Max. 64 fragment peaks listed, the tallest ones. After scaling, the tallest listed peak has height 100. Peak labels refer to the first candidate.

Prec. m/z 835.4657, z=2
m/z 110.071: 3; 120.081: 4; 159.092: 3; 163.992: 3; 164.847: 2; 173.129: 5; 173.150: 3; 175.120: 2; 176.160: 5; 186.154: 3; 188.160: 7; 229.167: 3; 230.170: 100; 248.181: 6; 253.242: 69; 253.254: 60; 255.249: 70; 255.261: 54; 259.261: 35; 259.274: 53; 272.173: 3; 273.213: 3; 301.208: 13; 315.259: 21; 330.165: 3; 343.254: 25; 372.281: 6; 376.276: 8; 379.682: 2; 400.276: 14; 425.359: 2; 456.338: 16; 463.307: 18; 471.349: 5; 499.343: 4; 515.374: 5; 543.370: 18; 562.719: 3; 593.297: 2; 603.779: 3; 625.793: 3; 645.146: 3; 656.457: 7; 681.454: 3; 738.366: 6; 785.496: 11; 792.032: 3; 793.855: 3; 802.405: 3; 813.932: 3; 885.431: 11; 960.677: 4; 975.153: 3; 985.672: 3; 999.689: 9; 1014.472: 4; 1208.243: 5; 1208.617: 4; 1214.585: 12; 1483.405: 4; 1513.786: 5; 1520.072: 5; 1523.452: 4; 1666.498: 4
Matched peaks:
| m/z | ion |
|---|---|
| 376.28 | y1+ +K[+229.1629] |
| 463.31 | y2+ +S |
| 738.37 | y4+ +C[+57.0215]D |
| 885.43 | y5+ +F |
| 1014.47 | y6+ +E |
| 1214.59 | y8+ +SL |
| 343.25 | b1+ +[+229.1629]-L |
| 456.34 | b2+ +L |
| 543.37 | b3+ +S |
| 656.46 | b4+ +L |
| 785.50 | b5+ +E |
| 315.26 | a1+ |
| 515.37 | a3+ |
| 330.17 | internal SLE |
| 120.08 | imm F |
| 230.17 | tag ion |
Suggested sequence: [+229.1629]-LLSLEFC[+57.0215]DSK[+229.1629], 0.99
Elemental formula: C69[13C]8H126N14[15N]2O22S | Monoisotopic mass: 1668.9162 Da | Error: +0.4 ppm | Intensity explained: 34% | From protein: Small ribosomal subunit protein uS15m (MGAL_10B069876, A0A8B6ESK3)

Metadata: Species: Mytilus galloprovincialis. Sample details: material: oocytes; multiplexed conditions: seawater control, DMSO 1.5 M, ethylene glycol 1.5 M, each cryoprotectant with flash freezing or monitored slow freezing; fraction: 6. enzyme=trypsin. Mass spectrometer used: LTQ Orbitrap Elite.